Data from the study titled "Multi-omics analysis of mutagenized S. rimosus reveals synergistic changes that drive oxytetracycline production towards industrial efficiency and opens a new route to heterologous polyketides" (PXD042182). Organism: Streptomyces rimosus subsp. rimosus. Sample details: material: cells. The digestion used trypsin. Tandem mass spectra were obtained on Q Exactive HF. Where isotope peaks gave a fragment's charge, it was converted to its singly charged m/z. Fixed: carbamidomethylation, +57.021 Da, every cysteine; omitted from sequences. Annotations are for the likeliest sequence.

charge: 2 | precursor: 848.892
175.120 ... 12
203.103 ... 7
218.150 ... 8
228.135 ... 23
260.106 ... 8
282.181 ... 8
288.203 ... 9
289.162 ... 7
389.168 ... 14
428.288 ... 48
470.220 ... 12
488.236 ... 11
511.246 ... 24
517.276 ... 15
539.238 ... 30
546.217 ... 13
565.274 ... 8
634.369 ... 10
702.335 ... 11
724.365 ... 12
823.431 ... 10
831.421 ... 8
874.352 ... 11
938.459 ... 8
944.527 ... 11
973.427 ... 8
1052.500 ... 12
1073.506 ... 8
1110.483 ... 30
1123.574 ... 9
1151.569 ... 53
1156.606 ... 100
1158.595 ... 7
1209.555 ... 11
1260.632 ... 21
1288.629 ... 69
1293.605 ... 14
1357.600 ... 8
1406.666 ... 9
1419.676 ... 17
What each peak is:
546.22,y5
874.35,y9
973.43,y10
1110.48,y11
1209.56,y12
203.10,b2
389.17,b4
488.24,b5
724.37,b7
823.43,b8
938.46,b9
1052.50,b11
1151.57,b12
1288.63,b13
1419.68,b14
260.11,y3-H2O
470.22,b5-H2O
1123.57,a12
1260.63,a13
Candidate: TTGEVVHVDGGVHMMGA
Match probability: 99%
Modified residues: none; Formula: C70H113N21O24S2; Matched intensity: 47%; Backbone bonds with an ion: 11 of 16; Source protein: Enoyl-[acyl-carrier-protein] reductase [NADH] (inhA4, A0ABY3ZBD7); Protein positions: 240-256; Taxon: Streptomyces rimosus; Order not fixed by the main ion series: G3-E4, M15-A17